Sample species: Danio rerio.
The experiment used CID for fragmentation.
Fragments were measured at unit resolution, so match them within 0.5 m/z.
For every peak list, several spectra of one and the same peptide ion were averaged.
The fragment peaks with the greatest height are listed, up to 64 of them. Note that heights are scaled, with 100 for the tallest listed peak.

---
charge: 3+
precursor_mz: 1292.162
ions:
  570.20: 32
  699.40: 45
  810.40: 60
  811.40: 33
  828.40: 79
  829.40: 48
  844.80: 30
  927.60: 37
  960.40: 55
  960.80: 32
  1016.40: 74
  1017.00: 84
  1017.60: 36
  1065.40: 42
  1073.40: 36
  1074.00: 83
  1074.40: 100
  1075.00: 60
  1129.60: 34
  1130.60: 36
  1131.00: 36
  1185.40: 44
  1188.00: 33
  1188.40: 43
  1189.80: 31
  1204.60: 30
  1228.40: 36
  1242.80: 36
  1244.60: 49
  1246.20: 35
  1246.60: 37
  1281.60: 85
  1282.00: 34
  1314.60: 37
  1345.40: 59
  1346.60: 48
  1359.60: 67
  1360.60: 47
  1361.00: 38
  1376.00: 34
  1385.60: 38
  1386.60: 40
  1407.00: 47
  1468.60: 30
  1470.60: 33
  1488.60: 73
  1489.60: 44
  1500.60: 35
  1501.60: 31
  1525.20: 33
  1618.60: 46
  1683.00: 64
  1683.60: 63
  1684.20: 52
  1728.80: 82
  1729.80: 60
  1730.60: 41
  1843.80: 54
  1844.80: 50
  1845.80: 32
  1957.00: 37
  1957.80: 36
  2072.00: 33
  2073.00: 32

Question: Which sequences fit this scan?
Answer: EGGAPVGDEEDEEADDLDLDDAEEDDSDVEEGHDEL
Estimated confidence: 99%
Runners-up: none

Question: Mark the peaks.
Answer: 570.20 y5, 699.40 y6, 828.40 y7, 829.40 y7 13C, 927.60 y8, 1016.40 y18^2+, 1074.40 y19^2+, 1129.60 y10 or b22^2+, 1130.60 y20^2+, 1188.40 y21^2+, 1244.60 y11, 1314.60 b13, 1345.40 y24^2+, 1359.60 y12, 1360.60 y12 13C, 1385.60 b14, 1386.60 b14 13C, 1488.60 y13, 1489.60 y13 13C, 1500.60 b15, 1501.60 b15 13C, 1683.00 y30^2+, 1728.80 b17, 1729.80 b17 13C, 1843.80 b18

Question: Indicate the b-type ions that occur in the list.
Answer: b13, b14, b15, b17 and b18.

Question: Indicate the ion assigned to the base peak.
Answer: It is y19^2+ at m/z 1074.40: the last 19 residues (DLDDAEEDDSDVEEGHDEL), charge 2+.